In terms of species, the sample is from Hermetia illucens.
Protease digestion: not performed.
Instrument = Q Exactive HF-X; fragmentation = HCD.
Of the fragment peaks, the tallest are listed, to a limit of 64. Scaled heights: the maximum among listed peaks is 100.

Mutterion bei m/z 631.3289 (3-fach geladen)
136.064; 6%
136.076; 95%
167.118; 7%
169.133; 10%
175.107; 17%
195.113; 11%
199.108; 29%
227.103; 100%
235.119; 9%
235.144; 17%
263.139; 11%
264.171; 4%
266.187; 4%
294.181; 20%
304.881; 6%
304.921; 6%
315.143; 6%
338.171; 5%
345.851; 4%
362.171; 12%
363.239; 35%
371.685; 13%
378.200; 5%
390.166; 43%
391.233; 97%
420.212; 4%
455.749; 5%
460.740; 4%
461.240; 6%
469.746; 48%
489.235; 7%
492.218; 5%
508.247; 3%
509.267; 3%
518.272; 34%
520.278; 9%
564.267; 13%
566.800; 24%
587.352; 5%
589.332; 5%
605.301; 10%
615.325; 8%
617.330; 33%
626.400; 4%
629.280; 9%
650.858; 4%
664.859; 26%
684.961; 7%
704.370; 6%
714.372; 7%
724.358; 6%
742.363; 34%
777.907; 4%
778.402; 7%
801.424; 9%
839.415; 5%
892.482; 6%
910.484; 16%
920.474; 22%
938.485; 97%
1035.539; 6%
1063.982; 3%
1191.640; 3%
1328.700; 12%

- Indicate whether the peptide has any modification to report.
  No reportable modification.

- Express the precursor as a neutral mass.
  In daltons, 1890.965, from (m/z − 1.00728) × 3.

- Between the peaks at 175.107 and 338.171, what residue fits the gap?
  The difference is 163.064, which corresponds to tyrosine (Y), residue mass 163.063.

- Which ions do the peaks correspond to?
  136.08 (immonium Y) | 167.12 (PP-CO internal) | 175.11 (y2+) | 195.11 (PP internal) | 199.11 (PE-CO internal) | 227.10 (PE internal) | 235.12 (b2+) | 235.14 (YV-CO internal) | 263.14 (YV internal) | 294.18 (PVP internal) | 315.14 (b6++) | 338.17 (y3+) | 371.69 (b7++) | 390.17 (PEY internal) | 391.23 (PVPP internal) | 420.21 (b8++) | 460.74 (b9-H2O++) | 469.75 (b9++) | 489.24 (VPEY internal) | 492.22 (b5+) | 509.27 (b10-H2O++) | 518.27 (b10++) | 520.28 (PPVPE internal) | 564.27 (y5+) | 566.80 (b11++) | 587.35 (PVPPPV internal) | 605.30 (PEGAHL internal) | 615.33 (b12++) | 617.33 (PPPVPE internal) | 629.28 (b6+) | 664.86 (b13++) | 714.37 (a7+) | 724.36 (b7-H2O+) | 742.36 (b7+) | 777.91 (b15++) | 839.42 (b8+) | 910.48 (a9+) | 920.47 (b9-H2O+) | 938.49 (b9+) | 1035.54 (b10+) | 1328.70 (b13+)

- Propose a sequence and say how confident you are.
  HPEGAHLPVPPPVPEYVG, near certain, 99%